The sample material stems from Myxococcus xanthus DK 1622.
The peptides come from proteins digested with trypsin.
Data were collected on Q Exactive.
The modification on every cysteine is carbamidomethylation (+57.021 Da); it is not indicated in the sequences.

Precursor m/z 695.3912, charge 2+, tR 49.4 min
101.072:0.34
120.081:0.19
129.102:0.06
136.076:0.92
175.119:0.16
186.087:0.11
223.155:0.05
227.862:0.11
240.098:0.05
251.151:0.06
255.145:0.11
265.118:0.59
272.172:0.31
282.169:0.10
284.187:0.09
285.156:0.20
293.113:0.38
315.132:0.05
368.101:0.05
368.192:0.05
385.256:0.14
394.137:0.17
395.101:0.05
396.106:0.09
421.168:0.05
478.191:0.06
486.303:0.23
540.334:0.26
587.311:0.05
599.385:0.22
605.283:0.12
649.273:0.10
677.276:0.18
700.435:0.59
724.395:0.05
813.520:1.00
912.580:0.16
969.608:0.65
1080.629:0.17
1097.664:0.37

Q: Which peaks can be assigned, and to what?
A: 101.072 imm Q, 136.076 imm Y, 175.119 y(1), 186.087 internal QG, 255.145 y(2)-17, 265.118 a(2), 272.172 y(2), 285.156 internal QGV, 293.113 b(2), 315.132 internal EQG, 385.256 y(3), 421.168 b(3), 478.191 b(4), 486.303 y(4), 540.334 y(10)-18(2+), 599.385 y(5), 700.435 y(6), 813.520 y(7), 912.580 y(8), 969.608 y(9), 1080.629 y(10)-17, 1097.664 y(10)

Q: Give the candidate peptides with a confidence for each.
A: YEQGVLTLTLPR
Probability: 99%

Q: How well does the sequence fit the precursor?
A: Calculated m/z: 695.3905; error: +1.1 ppm.

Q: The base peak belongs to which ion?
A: The peak at m/z 813.520 is y(7): the last 7 residues (LTLTLPR), charge 1+.

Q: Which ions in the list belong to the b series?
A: b2, b3 and b4.

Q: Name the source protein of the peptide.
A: Heat shock protein, HSP20 family (MXAN_1092, Q1DDC1), residues 121 to 132.